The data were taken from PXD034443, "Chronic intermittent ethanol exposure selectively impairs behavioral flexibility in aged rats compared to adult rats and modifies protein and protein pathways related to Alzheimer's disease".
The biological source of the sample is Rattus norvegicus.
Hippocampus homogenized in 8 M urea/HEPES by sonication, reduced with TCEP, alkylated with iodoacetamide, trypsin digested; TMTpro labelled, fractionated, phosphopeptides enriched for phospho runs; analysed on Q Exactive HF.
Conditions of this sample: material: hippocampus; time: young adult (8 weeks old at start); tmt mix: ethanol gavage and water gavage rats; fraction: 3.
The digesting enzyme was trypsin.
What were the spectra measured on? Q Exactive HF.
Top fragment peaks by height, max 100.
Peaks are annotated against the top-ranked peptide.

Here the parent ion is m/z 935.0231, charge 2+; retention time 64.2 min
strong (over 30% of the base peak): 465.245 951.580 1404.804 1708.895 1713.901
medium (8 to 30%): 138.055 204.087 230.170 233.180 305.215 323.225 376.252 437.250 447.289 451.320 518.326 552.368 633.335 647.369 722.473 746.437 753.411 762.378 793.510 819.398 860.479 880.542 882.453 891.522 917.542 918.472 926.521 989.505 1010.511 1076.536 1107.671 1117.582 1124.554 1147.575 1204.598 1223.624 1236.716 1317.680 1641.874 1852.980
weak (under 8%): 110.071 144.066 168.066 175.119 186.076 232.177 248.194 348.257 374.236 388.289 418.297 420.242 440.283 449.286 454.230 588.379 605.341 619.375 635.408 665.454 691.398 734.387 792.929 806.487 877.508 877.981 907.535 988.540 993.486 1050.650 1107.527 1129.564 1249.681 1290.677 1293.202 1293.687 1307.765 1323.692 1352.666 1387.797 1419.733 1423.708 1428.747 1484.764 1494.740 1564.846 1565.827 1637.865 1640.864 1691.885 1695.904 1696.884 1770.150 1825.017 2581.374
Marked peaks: 465.25 is b1 | 1404.80 is y12 | 951.58 is y7 | 451.32 is y1 | 722.47 is y4 | 880.54 is y6 | 762.38 is b4 | 1107.67 is y9 | 918.47 is b6 | 552.37 is y2 | 305.22 is cleaved tag | 989.51 is b7 | 437.25 is a1 | 819.40 is b5 | 793.51 is y5 | 633.34 is b3 | 1204.60 is b10 | 1317.68 is b11 | 1076.54 is b8 | 1147.58 is b9 | 1236.72 is y10 | 665.45 is y3 | 1129.56 is b9-H2O | 1050.65 is y8 | 605.34 is a3 | 734.39 is a4 | 454.23 is int(PAEGV)
Rank 1: (+304.21)-C(+57.02)PAEGVASAGLTK(+304.21)
Chance of being right: 99%
Chemical formula: C68[13C]14H139N17[15N]4O25S | Calculated monoisotopic mass: 1868.0323 Da | Bond coverage: 11 of 12 | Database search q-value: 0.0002 | Precursor neutral mass: 1868.032 Da | Stretches of unproven order: P2-A3